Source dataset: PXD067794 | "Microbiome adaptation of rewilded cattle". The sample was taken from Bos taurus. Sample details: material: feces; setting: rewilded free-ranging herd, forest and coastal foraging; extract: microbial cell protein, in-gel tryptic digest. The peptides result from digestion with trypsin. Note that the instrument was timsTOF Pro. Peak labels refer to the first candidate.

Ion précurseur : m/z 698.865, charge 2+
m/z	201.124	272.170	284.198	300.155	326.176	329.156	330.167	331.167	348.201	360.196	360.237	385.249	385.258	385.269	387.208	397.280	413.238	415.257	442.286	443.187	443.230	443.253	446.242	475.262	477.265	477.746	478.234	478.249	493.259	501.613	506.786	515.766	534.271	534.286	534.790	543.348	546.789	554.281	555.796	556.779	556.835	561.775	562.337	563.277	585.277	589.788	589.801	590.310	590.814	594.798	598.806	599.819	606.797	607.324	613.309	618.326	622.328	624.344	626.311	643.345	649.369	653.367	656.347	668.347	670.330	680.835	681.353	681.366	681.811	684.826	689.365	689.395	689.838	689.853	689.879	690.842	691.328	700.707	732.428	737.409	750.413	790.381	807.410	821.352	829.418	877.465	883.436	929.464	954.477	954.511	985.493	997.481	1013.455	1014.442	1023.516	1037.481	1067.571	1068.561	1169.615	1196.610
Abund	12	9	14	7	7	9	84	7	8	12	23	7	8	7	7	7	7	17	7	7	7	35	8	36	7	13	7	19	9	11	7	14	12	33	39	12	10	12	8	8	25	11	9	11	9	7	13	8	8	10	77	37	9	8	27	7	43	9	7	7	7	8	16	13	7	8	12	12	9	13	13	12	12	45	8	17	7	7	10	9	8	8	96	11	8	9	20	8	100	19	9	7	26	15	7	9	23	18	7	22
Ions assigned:
* 201.124 = b2+
* 329.156 = int N(+0.98)GR
* 330.167 = b3+
* 360.237 = y3+
* 415.257 = a4+
* 443.253 = b4+
* 446.242 = int IFGQ
* 475.262 = y4+
* 477.746 = y8++
* 534.286 = y9++
* 534.790 = y9++ iso1
* 589.801 = y10-H2O++
* 590.310 = b5+
* 598.806 = y10++
* 622.328 = y5+
* 689.853 = parent-H2O++
* 790.381 = y7-NH3+
* 807.410 = y7+
* 954.477 = y8+
* 1037.481 = b9+
* 1067.571 = y9+
* 1196.610 = y10+
Suggested sequence: SIEIFGQFN(+0.98)GRK (near certain)
Chemical formula: C63H97N17O19
Matched intensity: 47%
Cleavages seen: 7 of 11
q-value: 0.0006
Source protein: Complement component C9 (C9, Q3MHN2)
Location: 64-75
Neutral mass: 1395.715 Da
Order not fixed by the main ion series: S1-I2, G6-Q7, G10-K12